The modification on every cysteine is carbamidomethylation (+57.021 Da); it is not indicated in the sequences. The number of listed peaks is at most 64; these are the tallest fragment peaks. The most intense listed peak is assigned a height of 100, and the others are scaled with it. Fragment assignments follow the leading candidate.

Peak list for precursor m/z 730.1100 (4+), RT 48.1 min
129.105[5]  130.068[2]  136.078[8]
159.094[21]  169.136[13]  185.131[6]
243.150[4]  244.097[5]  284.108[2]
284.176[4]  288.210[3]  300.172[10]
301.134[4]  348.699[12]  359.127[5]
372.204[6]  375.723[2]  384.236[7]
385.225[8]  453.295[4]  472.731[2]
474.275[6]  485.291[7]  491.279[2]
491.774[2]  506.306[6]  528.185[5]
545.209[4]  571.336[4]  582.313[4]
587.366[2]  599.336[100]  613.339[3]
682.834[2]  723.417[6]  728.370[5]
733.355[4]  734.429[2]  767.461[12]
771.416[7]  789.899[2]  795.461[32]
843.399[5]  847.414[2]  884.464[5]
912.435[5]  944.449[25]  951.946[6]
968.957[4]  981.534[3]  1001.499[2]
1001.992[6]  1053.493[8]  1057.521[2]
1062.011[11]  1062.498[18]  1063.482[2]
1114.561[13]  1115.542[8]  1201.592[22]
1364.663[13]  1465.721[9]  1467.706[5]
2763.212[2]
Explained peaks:
ion	m/z
y2	284.176
y3	385.225
y5	613.339
y6	728.370
y7	843.399
y8	944.449
y8^2+	472.731
y10	1114.561
y11	1201.592
y12	1364.663
y12^2+	682.834
y13^2+	733.355
y14^2+	789.899
y15^2+	847.414
y17^2+	968.957
b3	372.204
b4	485.291
b4^2+	243.150
b5	599.336
b5^2+	300.172
b6^2+	348.699
b7	795.461
b8	981.534
b8^2+	491.279
y1-H2O	129.105
y18-NH3^2+	1053.493
b5-NH3	582.313
a5	571.336
a7	767.461
int. NE	244.097
int. WN	301.134
int. NED	359.127
int. WNED	545.209
immonium Y	136.078
immonium W	159.094
Proposed peptide: RNTLNPVWNEDLTYSGITDDDITHK
Confidence: almost certain, 99%
Mods: none
Precursor mass error: +7.5 ppm
Bonds covered: 18 of 24
From protein: Double C2-like domain-containing protein alpha (DOC2A, Q14183)
Taxon: Homo sapiens
Observed mass: 2916.411 Da
Order taken from the database: R1-T3, N9-E10, G16-I17, D21-I22, H24-K25

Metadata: Biological source: Homo sapiens. Fragmentation = HCD.